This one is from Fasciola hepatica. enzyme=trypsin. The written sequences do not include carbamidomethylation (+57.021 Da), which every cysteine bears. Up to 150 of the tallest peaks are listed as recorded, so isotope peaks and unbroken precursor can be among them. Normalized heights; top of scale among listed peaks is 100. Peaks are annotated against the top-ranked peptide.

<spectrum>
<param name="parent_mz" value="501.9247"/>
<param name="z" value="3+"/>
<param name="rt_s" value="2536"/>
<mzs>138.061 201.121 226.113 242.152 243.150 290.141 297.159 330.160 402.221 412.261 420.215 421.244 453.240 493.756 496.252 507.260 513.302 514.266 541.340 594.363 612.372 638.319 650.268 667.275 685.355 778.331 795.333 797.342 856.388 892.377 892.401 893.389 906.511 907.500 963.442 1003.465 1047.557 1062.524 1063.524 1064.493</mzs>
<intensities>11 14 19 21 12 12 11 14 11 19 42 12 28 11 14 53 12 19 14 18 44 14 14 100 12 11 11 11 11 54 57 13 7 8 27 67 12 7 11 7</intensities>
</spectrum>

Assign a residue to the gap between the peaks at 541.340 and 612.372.
The match is alanine (A): gap 71.032, residue mass 71.037.

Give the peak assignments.
| m/z | ion |
|---|---|
| 420.215 | y4 |
| 507.260 | y5 |
| 667.275 | y6 |
| 795.333 | y7 |
| 892.401 | y8 |
| 963.442 | y9 |
| 201.121 | b2 |
| 541.340 | b5 |
| 612.372 | b6 |
| 650.268 | y6-17 |
| 594.363 | b6-18 |
| 496.252 | precursor-17^3+ |
| 242.152 | internal IQ |

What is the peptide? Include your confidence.
TVIQVAPQCSGTSR [0.99]

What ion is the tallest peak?
It is y6 at m/z 667.275: the last 6 residues (CSGTSR), charge 1+.